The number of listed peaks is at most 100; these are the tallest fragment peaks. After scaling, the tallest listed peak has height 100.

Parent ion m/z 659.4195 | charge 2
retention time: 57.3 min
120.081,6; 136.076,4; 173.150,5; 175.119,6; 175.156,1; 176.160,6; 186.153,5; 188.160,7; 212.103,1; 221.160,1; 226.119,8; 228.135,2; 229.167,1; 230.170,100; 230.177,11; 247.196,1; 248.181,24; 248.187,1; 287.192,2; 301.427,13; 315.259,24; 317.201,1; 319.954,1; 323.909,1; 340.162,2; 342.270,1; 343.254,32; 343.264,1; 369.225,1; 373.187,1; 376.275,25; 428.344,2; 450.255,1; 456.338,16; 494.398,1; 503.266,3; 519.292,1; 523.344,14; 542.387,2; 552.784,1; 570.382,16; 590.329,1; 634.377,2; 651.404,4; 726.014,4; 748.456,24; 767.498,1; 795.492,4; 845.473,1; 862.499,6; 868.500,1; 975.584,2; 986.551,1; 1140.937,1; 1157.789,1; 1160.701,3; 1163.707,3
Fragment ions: y1 (376.275), y2 (523.344), y3 (651.404), y4 (748.456), y5 (862.499), y6 (975.584), b1 (343.254), b2 (456.338), b3 (570.382), b5 (795.492), y3-NH3 (634.377), y5-NH3 (845.473), a1 (315.259), a2 (428.344), a3 (542.387), a5 (767.498), internal NP (212.103), internal PQ (226.119), internal IN (228.135), internal NPQ (340.162), internal PQF (373.187), immonium F (120.081), tag ion (230.170)
Top candidate: [TMT6plex]-IINPQFK[TMT6plex]
ID confidence: secure, 99%
Other candidates: nothing close
PTMs: a TMT 6/10/11-plex tag on the N-terminus and a TMT 6/10/11-plex tag on K7
Molecular formula: C57[13C]8H106N12[15N]2O14
Calculated monoisotopic mass: 1316.8222 Da
Error: +1.7 ppm
Backbone bonds with an ion: 6 of 6
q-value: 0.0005
Taxon: Mus musculus
Precursor neutral mass: 1316.824 Da

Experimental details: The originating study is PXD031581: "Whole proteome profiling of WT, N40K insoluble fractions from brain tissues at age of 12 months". The sample was obtained from Mus musculus. Experimental condition: run type: fraction series; material: hippocampus; time: 12 months of age; extract: RIPA-insoluble fraction (8 M urea, 2% SDS); tmt mix: wild type and N40K transgenic; fraction: 33. Digestion protease: trypsin. Acquisition details: instrument Q Exactive HF, fragmentation HCD.